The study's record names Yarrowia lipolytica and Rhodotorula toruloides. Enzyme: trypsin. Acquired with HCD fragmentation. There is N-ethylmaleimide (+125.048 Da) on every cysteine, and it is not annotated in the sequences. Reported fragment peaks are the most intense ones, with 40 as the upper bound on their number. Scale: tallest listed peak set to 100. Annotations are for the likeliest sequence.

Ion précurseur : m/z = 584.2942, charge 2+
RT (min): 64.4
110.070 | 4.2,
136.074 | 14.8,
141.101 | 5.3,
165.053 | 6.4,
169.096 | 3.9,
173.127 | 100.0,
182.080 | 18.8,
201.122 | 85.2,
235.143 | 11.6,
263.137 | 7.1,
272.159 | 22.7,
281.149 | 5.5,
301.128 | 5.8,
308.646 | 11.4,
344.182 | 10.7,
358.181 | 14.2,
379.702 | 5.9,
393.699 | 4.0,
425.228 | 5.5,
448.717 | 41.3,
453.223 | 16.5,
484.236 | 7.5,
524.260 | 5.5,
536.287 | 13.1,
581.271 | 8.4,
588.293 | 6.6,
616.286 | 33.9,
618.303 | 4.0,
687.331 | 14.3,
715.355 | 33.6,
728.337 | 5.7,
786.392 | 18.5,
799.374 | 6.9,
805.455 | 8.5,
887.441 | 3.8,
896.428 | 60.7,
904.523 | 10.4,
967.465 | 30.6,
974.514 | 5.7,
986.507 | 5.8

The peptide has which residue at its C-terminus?
Tyrosine (Y)

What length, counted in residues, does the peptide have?
Its length is 10 residues.

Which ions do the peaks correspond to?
[(110.070, "immonium H"), (136.074, "immonium Y"), (141.101, "internal-AP-CO"), (169.096, "internal-AP"), (173.127, "a2"), (182.080, "y1"), (201.122, "b2"), (263.137, "y2-H2O"), (272.159, "b3"), (281.149, "y2"), (301.128, "internal-HY"), (448.717, "y7(2+)"), (453.223, "internal-PAFH"), (484.236, "y8(2+)"), (581.271, "y4"), (616.286, "internal-PAFHY"), (715.355, "internal-PAFHYV"), (728.337, "y5"), (799.374, "y6"), (887.441, "b8"), (896.428, "y7"), (967.465, "y8"), (986.507, "b9")]

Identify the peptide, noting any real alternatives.
SLAPAFHYVY, probability 99%

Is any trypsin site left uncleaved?
None present.

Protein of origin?
Xaa-Pro dipeptidase (Rt10032_c05g2527, A0A511KDQ5, Rhodotorula toruloides), residues 23 to 32 (not unique: other genes encoding it, 2).

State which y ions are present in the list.
y1, y2, y4, y5, y6, y7 and y8.

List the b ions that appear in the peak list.
b2, b3, b8 and b9.